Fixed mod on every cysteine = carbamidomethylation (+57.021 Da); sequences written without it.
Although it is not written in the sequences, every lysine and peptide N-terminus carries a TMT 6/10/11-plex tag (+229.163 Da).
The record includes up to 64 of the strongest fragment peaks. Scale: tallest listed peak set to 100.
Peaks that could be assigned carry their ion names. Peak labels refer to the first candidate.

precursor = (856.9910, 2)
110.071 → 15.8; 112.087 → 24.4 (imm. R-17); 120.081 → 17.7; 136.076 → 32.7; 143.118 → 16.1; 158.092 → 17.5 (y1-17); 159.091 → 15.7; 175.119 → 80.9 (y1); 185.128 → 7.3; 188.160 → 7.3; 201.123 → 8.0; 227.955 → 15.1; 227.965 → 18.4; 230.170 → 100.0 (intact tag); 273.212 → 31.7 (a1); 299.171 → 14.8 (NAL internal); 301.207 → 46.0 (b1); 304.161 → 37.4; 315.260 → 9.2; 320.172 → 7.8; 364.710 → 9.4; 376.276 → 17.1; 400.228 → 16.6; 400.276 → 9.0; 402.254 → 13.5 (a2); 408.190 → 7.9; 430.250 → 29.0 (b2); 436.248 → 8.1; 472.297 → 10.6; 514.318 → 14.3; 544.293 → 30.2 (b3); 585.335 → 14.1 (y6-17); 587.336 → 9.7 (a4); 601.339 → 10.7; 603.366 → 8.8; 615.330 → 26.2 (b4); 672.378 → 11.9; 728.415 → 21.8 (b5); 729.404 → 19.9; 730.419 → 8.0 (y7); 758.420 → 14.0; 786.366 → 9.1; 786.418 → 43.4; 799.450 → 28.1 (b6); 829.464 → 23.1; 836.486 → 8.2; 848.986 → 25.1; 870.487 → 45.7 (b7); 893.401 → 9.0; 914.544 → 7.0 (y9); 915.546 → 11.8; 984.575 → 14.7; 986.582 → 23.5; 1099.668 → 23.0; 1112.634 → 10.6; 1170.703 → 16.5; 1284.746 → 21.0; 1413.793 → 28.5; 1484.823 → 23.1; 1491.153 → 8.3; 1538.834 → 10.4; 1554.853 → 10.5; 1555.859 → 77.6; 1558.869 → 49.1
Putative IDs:
1. AENALAALQGIGSIR: fairly confident
Mods: only the fixed ones; Chemical formula: C71[13C]4H130N21[15N]O23; Bonds covered: 9 of 14; Protein match: Putative rRNA methyltransferase (dSpb1, Q9VXK5); Position in protein: 263-277; Order not shown by the fragments: Q9-I14

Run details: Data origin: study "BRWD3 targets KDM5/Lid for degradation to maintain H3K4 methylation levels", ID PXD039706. Sample organism: Drosophila melanogaster. Protease used: trypsin. Instrument used: Orbitrap Fusion. Fragmentation used: HCD.